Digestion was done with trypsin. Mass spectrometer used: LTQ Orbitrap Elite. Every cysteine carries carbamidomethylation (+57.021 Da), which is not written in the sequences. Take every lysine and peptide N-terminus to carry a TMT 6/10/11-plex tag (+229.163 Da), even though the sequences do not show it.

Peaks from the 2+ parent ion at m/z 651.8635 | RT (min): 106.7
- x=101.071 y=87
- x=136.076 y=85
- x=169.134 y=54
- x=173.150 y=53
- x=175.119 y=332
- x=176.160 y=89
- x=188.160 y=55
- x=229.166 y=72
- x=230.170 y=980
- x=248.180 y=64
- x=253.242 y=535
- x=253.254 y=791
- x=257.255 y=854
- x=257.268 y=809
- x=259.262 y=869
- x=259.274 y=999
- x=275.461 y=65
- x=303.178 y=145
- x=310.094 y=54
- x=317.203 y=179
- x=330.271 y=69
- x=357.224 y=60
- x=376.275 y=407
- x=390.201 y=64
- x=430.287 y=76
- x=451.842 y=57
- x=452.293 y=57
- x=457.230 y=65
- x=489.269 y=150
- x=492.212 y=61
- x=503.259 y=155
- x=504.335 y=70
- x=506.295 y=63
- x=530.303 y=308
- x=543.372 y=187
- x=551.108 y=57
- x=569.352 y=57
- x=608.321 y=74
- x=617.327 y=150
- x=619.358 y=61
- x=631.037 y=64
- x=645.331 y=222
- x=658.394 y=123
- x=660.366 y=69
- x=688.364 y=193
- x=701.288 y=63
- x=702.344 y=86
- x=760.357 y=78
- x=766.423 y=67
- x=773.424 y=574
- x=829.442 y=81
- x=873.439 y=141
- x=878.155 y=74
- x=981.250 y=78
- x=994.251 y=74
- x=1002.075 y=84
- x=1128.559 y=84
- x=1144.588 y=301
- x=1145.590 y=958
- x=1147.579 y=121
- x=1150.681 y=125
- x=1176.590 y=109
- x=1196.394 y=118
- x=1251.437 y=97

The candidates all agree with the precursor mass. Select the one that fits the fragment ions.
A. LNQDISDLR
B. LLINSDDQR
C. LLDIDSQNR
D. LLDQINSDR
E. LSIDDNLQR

(E)
Totals of matched b and y ions: 1 for A, 2 for B, 1 for C, 1 for D and 10 for E.

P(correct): 95%
Marked peaks: 101.071 (immonium Q), 175.119 (y1), 230.170 (cleaved tag), 303.178 (y2), 430.287 (b2), 530.303 (y4), 543.372 (b3), 645.331 (y5), 658.394 (b4), 760.357 (y6), 773.424 (b5), 873.439 (y7)